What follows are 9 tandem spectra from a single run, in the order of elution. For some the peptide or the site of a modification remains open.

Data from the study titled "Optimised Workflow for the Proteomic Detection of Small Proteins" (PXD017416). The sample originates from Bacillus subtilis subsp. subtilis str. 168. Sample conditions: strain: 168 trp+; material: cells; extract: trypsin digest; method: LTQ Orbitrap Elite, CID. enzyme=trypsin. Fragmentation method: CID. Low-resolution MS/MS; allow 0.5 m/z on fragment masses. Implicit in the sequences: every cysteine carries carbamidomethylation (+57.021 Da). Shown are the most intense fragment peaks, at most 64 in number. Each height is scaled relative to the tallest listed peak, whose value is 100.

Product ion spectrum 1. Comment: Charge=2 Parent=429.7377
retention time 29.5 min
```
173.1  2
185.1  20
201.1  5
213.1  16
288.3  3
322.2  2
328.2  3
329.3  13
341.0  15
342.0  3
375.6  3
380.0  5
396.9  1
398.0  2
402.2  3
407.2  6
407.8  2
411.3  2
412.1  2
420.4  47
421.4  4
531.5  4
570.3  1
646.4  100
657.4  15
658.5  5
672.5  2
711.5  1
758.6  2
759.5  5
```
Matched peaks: 288.3 y2 +IR; 402.2 y3 +N; 531.5 y4 +E; 646.4 y5 +D; 759.5 y6 +I; 213.1 b2 +VI; 328.2 b3 +D; 185.1 a2; 420.4 precursor-H2O++
Likeliest peptide: VIDENIR - near certain
Elemental formula: C36H63N11O13; Error: +0.2 ppm; Measured neutral mass: 857.461 Da

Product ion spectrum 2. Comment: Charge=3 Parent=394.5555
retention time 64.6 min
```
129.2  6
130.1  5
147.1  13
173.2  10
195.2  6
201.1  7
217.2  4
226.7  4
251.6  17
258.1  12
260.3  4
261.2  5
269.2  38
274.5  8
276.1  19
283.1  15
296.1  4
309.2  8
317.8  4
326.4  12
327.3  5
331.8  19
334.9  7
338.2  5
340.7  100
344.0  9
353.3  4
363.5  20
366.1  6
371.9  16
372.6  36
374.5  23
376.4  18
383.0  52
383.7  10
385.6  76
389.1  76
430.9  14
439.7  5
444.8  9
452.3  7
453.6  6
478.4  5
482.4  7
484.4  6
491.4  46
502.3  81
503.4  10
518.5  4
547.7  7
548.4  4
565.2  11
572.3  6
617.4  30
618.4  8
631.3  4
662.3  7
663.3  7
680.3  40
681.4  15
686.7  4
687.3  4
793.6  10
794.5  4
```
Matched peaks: 147.1 y1 +K; 276.1 y2 +E; 502.3 y4 +IL; 251.6 y4++; 617.4 y5 +D; 309.2 y5++; 491.4 y8++ +HNL; 547.7 y9++ +L; 201.1 b2 +SL; 338.2 b3 +H; 452.3 b4 +N; 565.2 b5 +L; 283.1 b5++; 680.3 b6 +D; 340.7 b6++; 793.6 b7 +I; 258.1 y2-H2O; 484.4 y4-H2O; 662.3 b6-H2O; 331.8 b6-H2O++; 444.8 b8-H2O++; 173.2 a2; 503.4 y4 isotope; 618.4 y5 isotope; 681.4 b6 isotope; 794.5 b7 isotope
Likeliest peptide: SLHNLDILEK - near certain
Elemental formula: C52H88N14O17; Error: -0.4 ppm; Measured neutral mass: 1180.645 Da

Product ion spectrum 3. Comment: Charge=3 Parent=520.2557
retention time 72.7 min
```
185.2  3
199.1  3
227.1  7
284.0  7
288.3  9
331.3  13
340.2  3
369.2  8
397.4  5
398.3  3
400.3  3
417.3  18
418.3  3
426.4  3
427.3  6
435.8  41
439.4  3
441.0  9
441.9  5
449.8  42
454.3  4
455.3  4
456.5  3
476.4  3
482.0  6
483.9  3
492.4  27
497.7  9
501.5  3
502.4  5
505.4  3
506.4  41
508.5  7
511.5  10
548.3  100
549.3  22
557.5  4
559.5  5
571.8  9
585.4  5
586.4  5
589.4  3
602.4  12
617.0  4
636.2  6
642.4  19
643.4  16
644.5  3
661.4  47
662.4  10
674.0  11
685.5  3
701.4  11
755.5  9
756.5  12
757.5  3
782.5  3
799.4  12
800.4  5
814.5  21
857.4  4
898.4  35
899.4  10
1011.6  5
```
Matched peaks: 288.3 y2 +IR; 417.3 y3 +E; 548.3 y4 +M; 661.4 y5 +I; 331.3 y5++; 559.5 y9++; 617.0 y10++ +D; 674.0 y11++ +N; 799.4 b7; 898.4 b8 +V; 449.8 b8++; 1011.6 b9 +I; 506.4 b9++; 571.8 b10++ +M; 636.2 b11++ +E; 441.0 b8-H2O++; 185.2 a2; 497.7 b9-NH3++ or b9-H2O++; 418.3 y3 isotope; 549.3 y4 isotope; 662.4 y5 isotope; 800.4 b7 isotope; 899.4 b8 isotope
Likeliest peptide: DPNDDKNVIMEIR - near certain
Elemental formula: C64H107N19O24S; Error: -0.3 ppm; Measured neutral mass: 1557.745 Da

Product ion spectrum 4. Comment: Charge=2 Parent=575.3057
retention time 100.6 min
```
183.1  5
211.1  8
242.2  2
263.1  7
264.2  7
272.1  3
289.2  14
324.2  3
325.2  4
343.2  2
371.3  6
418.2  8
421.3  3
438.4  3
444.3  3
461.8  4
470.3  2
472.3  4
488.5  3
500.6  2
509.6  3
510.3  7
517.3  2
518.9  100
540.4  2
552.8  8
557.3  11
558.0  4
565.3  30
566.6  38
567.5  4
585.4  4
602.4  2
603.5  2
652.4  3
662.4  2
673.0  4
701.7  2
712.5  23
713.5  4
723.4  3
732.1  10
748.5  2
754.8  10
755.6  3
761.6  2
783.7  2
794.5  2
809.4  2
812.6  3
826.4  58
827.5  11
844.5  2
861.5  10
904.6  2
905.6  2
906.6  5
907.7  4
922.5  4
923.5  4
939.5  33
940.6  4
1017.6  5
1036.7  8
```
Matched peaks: 289.2 y2 +NR; 418.2 y3 +E; 565.3 y4 +F; 712.5 y5 +F; 826.4 y6 +N; 939.5 y7 +I; 470.3 y7++; 1036.7 y8 +P; 518.9 y8++; 211.1 b2 +LP; 324.2 b3 +I; 438.4 b4 +N; 585.4 b5 +F; 861.5 b7 +FE; 272.1 y2-NH3; 809.4 y6-NH3; 922.5 y7-NH3; 421.3 b4-NH3; 844.5 b7-NH3; 566.6 precursor-H2O++; 713.5 y5 isotope; 827.5 y6 isotope; 940.6 y7 isotope
Likeliest peptide: LPINFFENR - near certain
Elemental formula: C54H80N14O14; Error: -0.9 ppm; Measured neutral mass: 1148.597 Da

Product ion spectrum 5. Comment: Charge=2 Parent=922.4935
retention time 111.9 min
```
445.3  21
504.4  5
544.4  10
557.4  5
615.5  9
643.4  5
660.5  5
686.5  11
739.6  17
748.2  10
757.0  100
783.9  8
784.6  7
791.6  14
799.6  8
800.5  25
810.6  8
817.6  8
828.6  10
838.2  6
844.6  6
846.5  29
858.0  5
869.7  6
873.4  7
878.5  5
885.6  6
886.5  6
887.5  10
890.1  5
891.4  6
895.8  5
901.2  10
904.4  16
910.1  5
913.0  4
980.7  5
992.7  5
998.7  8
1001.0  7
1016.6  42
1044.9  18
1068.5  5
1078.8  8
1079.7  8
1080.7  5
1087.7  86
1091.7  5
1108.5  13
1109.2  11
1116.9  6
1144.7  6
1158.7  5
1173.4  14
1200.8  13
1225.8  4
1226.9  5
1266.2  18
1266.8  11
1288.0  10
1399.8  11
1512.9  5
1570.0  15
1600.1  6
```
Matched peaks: 445.3 y5; 544.4 y6 +V; 615.5 y7 +A; 686.5 y8 +A; 846.5 y9 +C; 1016.6 y11 +VA; 1087.7 y12 +A; 1200.8 y13 +I; 1512.9 y16 +PQS; 757.0 y16++; 557.4 b5; 828.6 b8 +SIA; 998.7 b10 +VA; 1158.7 b11 +C; 1399.8 b14 +AAV; 1570.0 b16 +GL; 748.2 y16-H2O++; 791.6 y17-H2O++; 739.6 b7-H2O; 810.6 b8-H2O; 980.7 b10-H2O; 800.5 a8 or y17++
Likeliest peptide: MISPQSIAVACAAVGLAGK - near certain
Elemental formula: C79H138N22O24S2; Error: +1.6 ppm; Measured neutral mass: 1842.972 Da

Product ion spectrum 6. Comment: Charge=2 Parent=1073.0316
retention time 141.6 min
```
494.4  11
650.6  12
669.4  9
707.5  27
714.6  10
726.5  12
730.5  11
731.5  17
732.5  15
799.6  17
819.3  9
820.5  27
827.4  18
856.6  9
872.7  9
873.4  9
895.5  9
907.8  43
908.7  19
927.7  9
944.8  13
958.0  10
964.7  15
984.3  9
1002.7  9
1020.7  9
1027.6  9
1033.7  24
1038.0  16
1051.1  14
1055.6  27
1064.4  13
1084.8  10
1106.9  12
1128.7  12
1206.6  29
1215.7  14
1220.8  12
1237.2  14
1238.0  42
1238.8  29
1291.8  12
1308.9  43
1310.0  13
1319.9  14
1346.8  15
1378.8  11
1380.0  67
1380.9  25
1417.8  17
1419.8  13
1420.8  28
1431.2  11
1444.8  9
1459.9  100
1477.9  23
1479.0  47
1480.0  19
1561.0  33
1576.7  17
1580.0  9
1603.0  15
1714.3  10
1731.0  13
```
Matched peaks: 494.4 y4; 650.6 y6 +GV; 707.5 y7 +G; 907.8 y9 +SL; 1020.7 y10 +L; 1238.0 y12 +CG; 1308.9 y13 +A; 1380.0 y14 +A; 1580.0 y16 +SI; 1420.8 b14-H2O; 1477.9 b15-H2O; 820.5 y8 or b8-NH3; 1220.8 b12-H2O or y12-NH3; 1064.4 precursor-H2O++; 1310.0 y13 isotope; 1380.9 y14 isotope
Likeliest peptide: SEGYESIAACGLSLGGVFSLK - near certain
Elemental formula: C94H149N23O32S; Error: +1.2 ppm; Measured neutral mass: 2144.049 Da

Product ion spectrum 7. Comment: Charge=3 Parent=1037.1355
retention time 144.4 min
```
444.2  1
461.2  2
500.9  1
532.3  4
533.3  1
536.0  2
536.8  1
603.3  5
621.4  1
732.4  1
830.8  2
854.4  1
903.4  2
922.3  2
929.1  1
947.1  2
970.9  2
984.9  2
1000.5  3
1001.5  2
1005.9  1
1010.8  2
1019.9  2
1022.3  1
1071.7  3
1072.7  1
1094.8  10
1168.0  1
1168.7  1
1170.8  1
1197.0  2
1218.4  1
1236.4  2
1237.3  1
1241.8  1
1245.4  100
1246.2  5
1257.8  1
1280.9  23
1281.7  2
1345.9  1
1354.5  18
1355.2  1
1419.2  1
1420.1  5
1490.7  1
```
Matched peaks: 903.4 y7; 1000.5 y8 +P; 1071.7 y9 +A; 1094.8 y19++; 1245.4 y22++ +PGF; 830.8 y22+++; 1280.9 y23++ +A; 1420.1 y25++ +MF; 947.1 y25+++; 532.3 b5-H2O; 603.3 b6-H2O; 1354.5 y24++ or a13; 533.3 b5-H2O isotope; 1001.5 y8 isotope; 1072.7 y9 isotope
Likeliest peptide: ASIMFAPGFGCDQSVWNAVAPAFEEDHR - very likely
Elemental formula: C138H197N37O42S2; Error: -0.4 ppm; Measured neutral mass: 3108.385 Da

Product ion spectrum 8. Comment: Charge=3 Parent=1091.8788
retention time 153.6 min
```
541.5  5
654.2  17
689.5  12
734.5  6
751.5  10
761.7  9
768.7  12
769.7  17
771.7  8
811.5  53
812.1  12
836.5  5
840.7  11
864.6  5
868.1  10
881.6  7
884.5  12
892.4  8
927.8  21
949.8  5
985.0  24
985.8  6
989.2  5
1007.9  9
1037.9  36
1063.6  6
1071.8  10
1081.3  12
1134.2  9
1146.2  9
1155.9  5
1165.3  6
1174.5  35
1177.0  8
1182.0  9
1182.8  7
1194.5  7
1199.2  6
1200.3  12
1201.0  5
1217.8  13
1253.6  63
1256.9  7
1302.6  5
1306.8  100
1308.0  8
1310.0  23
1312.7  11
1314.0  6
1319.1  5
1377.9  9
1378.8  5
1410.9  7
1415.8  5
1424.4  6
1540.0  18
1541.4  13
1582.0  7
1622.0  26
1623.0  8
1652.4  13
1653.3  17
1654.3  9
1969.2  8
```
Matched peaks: 761.7 y6; 1306.8 y11; 654.2 y11++; 1377.9 y12 +A; 689.5 y12++; 1622.0 y14 +PF; 811.5 y14++; 868.1 y15++ +L; 989.2 y17++ +IE; 1037.9 y18++ +P; 1174.5 y21++ +GSE; 1217.8 y22++ +S; 1310.0 y24++ +IA; 769.7 b7; 840.7 b8 +A; 927.8 b9 +S; 1071.8 b11 +GS; 1201.0 b12 +E; 1410.9 b14 +PI; 1540.0 b15 +E; 1165.3 y21-H2O++; 1308.0 y11 isotope; 1378.8 y12 isotope; 1623.0 y14 isotope
Likeliest peptide: EADQVLIASGSEPIELPFAPFDGEWILDSK - toss-up / EADQVLIASGSEPIELPFAPFDGEWIIDSK - toss-up
Measured neutral mass: 3272.615 Da

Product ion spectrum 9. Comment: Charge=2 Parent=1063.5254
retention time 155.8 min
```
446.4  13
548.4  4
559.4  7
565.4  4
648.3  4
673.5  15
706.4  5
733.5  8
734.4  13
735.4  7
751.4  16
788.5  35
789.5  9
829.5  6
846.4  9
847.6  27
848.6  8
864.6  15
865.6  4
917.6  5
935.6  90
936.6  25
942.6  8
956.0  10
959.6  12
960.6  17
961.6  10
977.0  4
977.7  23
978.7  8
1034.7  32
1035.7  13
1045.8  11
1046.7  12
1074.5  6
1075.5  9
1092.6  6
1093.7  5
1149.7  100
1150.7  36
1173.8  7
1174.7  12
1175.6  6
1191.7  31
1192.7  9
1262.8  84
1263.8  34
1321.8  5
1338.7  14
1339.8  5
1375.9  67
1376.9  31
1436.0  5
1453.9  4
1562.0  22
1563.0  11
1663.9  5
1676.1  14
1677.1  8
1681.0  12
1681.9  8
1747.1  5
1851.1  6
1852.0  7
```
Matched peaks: 446.4 y4; 559.4 y5 +L; 673.5 y6 +N; 788.5 y7 +D; 935.6 y8 +F; 1034.7 y9 +V; 1149.7 y10 +D; 1262.8 y11 +L; 1375.9 y12 +L; 1562.0 y13 +W; 1676.1 y14 +N; 1747.1 y15 +A; 956.0 y16++ +Y; 565.4 b5; 751.4 b6 +W; 864.6 b7 +L; 977.7 b8 +L; 1092.6 b9 +D; 1191.7 b10 +V; 1338.7 b11 +F; 1453.9 b12 +D; 1681.0 b14 +NL; 1851.1 b16 +GI; 917.6 y8-H2O; 548.4 b5-NH3; 733.5 b6-H2O; 734.4 b6-NH3; 846.4 b7-H2O; 847.6 b7-NH3; 959.6 b8-H2O; 960.6 b8-NH3; 1074.5 b9-H2O; 1075.5 b9-NH3; 1173.8 b10-H2O; 1174.7 b10-NH3; 1321.8 b11-NH3; 1663.9 b14-NH3; 735.4 b6-NH3 isotope; 789.5 y7 isotope; 848.6 b7-NH3 isotope; 865.6 b7 isotope; 936.6 y8 isotope; 961.6 b8-NH3 isotope; 978.7 b8 isotope; 1035.7 y9 isotope; 1093.7 b9 isotope; 1150.7 y10 isotope; 1175.6 b10-NH3 isotope; 1192.7 b10 isotope; 1263.8 y11 isotope; 1339.8 b11 isotope; 1376.9 y12 isotope; 1563.0 y13 isotope; 1677.1 y14 isotope; 1681.9 b14 isotope; 1852.0 b16 isotope
Likeliest peptide: TDYANWLLDVFDNLGIEK - near certain
Elemental formula: C98H144N22O31; Error: -0.3 ppm; Measured neutral mass: 2125.036 Da